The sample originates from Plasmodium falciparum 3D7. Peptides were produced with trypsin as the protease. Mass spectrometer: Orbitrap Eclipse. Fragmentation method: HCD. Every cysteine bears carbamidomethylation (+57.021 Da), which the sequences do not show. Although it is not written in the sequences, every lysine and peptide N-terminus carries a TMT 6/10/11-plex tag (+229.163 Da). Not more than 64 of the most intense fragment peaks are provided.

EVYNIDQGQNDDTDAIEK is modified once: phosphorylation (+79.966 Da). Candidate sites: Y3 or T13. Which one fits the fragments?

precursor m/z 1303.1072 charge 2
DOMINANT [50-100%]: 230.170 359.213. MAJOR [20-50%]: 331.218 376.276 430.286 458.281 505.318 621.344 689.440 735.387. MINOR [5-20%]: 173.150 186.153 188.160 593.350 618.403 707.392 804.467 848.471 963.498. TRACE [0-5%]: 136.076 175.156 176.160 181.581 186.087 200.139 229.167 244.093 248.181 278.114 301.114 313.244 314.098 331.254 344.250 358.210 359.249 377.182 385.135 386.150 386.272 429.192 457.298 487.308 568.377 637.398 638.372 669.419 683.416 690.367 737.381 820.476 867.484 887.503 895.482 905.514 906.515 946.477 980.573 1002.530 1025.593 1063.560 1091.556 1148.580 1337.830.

The modification resides on T13; written in full, EVYNIDQGQNDDT(ph)DAIEK. b3 at 621.344, b4 at 735.387 and b6 at 963.498: consistent with T13, not with Y3.

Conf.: very high, 99%
Marked peaks: 136.076: Y immonium, 186.087: QG internal, 230.170: cleaved tag, 244.093: DQ internal, 278.114: YN internal, 301.114: DQG internal, 331.218: a1, 359.213: b1, 359.249: y1-NH3, 376.276: y1, 377.182: VYN internal, 430.286: a2, 458.281: b2, 487.308: y2-H2O, 505.318: y2, 593.350: a3, 618.403: y3, 621.344: b3, 689.440: y4, 707.392: a4, 735.387: b4, 804.467: y5, 820.476: a5, 848.471: b5, 887.503: y6-H3PO4, 946.477: b6-NH3, 963.498: b6, 1002.530: y7-H3PO4, 1063.560: a7, 1091.556: b7, 1148.580: b8